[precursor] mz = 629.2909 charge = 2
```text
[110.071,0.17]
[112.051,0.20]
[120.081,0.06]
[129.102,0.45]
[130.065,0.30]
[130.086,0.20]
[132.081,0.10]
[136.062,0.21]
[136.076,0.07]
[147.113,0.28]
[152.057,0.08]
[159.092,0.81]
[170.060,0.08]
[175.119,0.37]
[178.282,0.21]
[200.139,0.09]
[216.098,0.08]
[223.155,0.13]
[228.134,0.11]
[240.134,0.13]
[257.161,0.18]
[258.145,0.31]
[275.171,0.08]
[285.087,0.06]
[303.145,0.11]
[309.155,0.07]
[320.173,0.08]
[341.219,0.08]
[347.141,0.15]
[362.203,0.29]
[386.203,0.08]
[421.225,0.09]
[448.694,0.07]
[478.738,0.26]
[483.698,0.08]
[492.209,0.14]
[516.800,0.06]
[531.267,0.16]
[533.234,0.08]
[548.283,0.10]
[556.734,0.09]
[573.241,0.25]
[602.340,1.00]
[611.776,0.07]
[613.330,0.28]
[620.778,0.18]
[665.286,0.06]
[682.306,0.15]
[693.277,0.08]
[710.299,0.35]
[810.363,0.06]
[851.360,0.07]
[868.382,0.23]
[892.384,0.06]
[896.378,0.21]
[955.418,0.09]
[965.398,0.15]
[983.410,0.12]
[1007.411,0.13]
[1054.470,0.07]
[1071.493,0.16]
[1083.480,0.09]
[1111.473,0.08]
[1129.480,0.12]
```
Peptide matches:
* WDDRHWSQK 99%
Theoretical neutral mass: 1256.5687 Da; Precursor mass error: -1.1 ppm; Organism: Mus musculus
Fragment assignments:
imm. W	159.092
y1-H2O	129.102
b5	710.299
y2-NH3	258.145
y3	362.203
y1	147.113
y7^2	478.738
b4	573.241
a6	868.382
b6	896.378
y1-NH3	130.086
y2-H2O	257.161
precursor-NH3^2	620.778
imm. H	110.071
y8	1071.493
b7-H2O	965.398
a5	682.306
b5-NH3^2	347.141
b7^2	492.209
b7	983.410
y4	548.283
a7	955.418
a8	1083.480
y6^2	421.225
b8	1111.473
b5-NH3	693.277
b7-NH3^2	483.698
y2	275.171
internal-SQ	216.098
b6^2	448.694
y8-NH3	1054.470

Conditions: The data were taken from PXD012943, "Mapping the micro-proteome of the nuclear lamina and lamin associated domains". Organism: Mus musculus. Nuclei isolated, lysed in urea, trypsin digested, biotinylated peptides enriched with anti-biotin antibody (BioSITe), C18 desalted; nanoLC-MS/MS on Orbitrap Fusion Lumos, 95 min gradient, HCD. The enzyme used for digestion was trypsin. Which fragmentation method? HCD.